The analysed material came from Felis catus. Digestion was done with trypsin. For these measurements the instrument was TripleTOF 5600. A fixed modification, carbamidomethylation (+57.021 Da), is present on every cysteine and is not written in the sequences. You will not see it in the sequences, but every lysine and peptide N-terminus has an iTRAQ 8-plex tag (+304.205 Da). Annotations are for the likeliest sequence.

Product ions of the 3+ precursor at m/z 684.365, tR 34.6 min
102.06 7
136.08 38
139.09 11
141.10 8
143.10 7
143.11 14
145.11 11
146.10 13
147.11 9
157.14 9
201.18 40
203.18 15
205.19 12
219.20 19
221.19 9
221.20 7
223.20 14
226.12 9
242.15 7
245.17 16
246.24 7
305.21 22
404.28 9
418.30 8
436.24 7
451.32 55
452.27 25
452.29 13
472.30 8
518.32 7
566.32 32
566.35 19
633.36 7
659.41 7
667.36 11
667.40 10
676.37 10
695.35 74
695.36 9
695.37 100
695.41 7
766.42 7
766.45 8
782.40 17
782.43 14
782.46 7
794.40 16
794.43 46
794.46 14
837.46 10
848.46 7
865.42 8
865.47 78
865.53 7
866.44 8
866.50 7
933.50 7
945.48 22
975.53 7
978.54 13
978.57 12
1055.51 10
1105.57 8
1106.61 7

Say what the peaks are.
451.32 -> y1+ | 566.35 -> y2+ | 782.43 -> y4+ | 945.48 -> y5+ | 452.27 -> b1+ | 566.32 -> b2+ | 695.36 -> b3+ | 794.43 -> b4+ | 865.47 -> b5+ | 978.57 -> b6+ | 1106.61 -> b7+ | 1055.51 -> y6-H2O+ | 667.36 -> a3+ | 136.08 -> Y immonium | 305.21 -> whole tag

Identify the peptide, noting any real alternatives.
FNEVAIQYSEDK [0.99]

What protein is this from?
Peptidyl-prolyl cis-trans isomerase (A0ABI7Y8S3), residues 3 to 14.

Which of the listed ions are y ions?
y1, y2, y4 and y5.